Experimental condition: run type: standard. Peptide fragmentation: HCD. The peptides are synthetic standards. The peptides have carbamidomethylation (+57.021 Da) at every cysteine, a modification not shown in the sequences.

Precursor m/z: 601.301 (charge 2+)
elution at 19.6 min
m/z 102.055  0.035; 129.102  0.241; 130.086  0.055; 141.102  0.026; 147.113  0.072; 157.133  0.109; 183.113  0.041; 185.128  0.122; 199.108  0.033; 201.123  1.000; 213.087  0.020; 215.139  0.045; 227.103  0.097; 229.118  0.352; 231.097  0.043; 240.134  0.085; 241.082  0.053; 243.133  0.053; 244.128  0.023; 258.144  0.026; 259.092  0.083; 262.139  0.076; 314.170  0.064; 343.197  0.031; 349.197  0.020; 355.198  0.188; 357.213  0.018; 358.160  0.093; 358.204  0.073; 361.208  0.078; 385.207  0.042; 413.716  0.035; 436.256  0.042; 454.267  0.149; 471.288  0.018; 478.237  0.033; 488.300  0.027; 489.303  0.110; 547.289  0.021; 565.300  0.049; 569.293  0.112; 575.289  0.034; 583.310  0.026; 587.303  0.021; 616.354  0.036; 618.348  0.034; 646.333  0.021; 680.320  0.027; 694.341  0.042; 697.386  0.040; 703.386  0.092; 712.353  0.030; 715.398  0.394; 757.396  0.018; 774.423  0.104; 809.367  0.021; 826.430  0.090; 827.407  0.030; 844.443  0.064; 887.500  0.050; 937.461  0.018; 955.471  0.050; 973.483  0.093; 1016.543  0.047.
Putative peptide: DLEEPEKVDK (confidence 0.99)
Calculated monoisotopic mass: 1200.5874 Da; Measured neutral mass: 1200.587 Da; Residues whose order the peaks leave open: D1-L2
Marked peaks:
ion	m/z
y1	147.113
y2	262.139
y3	361.208
y4	489.303
y5	618.348
y6	715.398
y6++	358.204
y7	844.443
y8	973.483
b2	229.118
b3	358.160
y1-H2O	129.102
y1-NH3	130.086
y2-H2O	244.128
y3-H2O	343.197
y4-H2O	471.288
y6-H2O	697.386
y6-H2O++	349.197
y7-H2O	826.430
y7-NH3	827.407
y7-H2O++	413.716
y8-H2O	955.471
y8-H2O++	478.237
a2	201.123
int(EP-CO)	199.108
int(LE-CO)	215.139
int(EP)	227.103
int(EE-CO)	231.097
int(EK-H2O)	240.134
int(EE-H2O)	241.082
int(LE)	243.133
int(EK)	258.144
int(EE)	259.092
int(PEK)	355.198
int(EKV)	357.213
int(PEKV)	454.267
int(PEKVD)	569.293
Imm-E	102.055
Likely co-fragmented peptide: ALELASQANRK (2+), giving b2 185.128, b3 314.170, y5 616.354, y6 703.386, y7 774.423, y8 887.500, y9 1016.543